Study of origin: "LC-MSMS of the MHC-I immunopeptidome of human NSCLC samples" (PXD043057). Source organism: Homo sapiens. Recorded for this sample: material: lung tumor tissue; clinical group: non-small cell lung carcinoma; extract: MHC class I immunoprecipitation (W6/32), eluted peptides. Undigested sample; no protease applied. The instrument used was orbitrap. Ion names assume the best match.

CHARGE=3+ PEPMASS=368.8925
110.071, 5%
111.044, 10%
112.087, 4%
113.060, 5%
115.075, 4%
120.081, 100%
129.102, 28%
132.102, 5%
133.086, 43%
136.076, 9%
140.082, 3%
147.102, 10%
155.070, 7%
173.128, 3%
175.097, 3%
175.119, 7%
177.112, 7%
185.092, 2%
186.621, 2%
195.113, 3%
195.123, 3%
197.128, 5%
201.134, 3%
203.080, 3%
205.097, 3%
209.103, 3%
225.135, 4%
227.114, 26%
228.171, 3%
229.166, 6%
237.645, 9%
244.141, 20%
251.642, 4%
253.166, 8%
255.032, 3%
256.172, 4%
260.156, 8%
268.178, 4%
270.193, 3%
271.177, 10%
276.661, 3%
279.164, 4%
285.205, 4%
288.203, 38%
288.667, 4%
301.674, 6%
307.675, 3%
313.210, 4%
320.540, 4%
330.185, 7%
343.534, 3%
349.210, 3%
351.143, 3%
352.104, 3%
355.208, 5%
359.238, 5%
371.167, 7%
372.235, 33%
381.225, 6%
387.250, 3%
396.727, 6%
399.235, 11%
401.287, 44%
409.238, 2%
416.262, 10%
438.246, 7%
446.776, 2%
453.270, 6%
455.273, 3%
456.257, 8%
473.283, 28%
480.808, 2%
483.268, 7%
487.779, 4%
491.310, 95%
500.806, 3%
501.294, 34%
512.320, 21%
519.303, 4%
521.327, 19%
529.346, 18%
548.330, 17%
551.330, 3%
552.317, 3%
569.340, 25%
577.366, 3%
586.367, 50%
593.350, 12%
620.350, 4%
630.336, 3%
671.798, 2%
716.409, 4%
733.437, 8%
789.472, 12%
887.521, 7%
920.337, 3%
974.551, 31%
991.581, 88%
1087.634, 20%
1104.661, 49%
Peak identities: 132.102 -> y1 +L, 288.203 -> y2 +R, 401.287 -> y3 +L, 529.346 -> y4 +Q, 586.367 -> y5 +G, 733.437 -> y6 +F, 244.141 -> b2 +SR, 372.235 -> b3 +K, 186.621 -> b3^2, 519.303 -> b4 +F, 260.156 -> b4^2, 288.667 -> b5^2 +G, 409.238 -> b7^2 +QL, 270.193 -> y2-H2O, 271.177 -> y2-NH3, 512.320 -> y4-NH3, 569.340 -> y5-NH3, 716.409 -> y6-NH3, 500.806 -> y8-NH3^2, 227.114 -> b2-NH3, 355.208 -> b3-NH3, 501.294 -> b4-H2O, 251.642 -> b4-NH3^2, 491.310 -> a4, 1104.661 -> parent, 455.273 -> internal GQLR, 112.087 -> immonium R-NH3, 120.081 -> immonium F
Peptide matches: {"SRKFGQLRL": "99%"}
PTMs: none
Monoisotopic mass: 1103.6564 Da
Mass error: -0.6 ppm
Matched intensity: 51%
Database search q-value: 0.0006
Organism: Homo sapiens
Order not fixed by the main ion series: S1-R2